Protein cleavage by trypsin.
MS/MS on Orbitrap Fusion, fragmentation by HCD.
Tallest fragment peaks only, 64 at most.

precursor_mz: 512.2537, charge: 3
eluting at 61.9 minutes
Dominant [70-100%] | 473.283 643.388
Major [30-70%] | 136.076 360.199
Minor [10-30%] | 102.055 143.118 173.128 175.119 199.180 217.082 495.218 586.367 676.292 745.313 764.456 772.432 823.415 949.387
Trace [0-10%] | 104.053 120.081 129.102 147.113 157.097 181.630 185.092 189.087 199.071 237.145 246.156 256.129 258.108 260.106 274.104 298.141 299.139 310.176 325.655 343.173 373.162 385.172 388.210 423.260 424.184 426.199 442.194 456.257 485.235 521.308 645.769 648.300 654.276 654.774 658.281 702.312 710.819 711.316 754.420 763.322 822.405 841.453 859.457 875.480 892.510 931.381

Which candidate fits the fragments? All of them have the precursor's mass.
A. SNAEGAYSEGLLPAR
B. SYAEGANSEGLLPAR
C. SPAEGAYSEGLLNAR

The answer is SPAEGAYSEGLLNAR, option C.

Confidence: 99%
Fragment matches: 473.283 is y4, 643.388 is y6, 360.199 is y3, 136.076 is immonium Y, 586.367 is y5, 676.292 is b7, 772.432 is y7, 102.055 is immonium E, 745.313 is b8-H2O, 495.218 is b6-H2O, 175.119 is y1, 949.387 is b10, 217.082 is internal-SE, 246.156 is y2, 658.281 is b7-H2O, 343.173 is y3-NH3, 199.071 is internal-SE-H2O, 298.141 is internal-PAE, 859.457 is y8, 385.172 is b4, 648.300 is a7, 426.199 is internal-PAEGA, 442.194 is b5, 754.420 is y7-H2O, 841.453 is y8-H2O, 931.381 is b10-H2O, 185.092 is b2, 157.097 is a2, 274.104 is internal-SEG, 456.257 is y4-NH3, 763.322 is b8, 424.184 is b5-H2O, 256.129 is b3, 189.087 is internal-SE-CO, 237.145 is y4²⁺, 258.108 is internal-AEG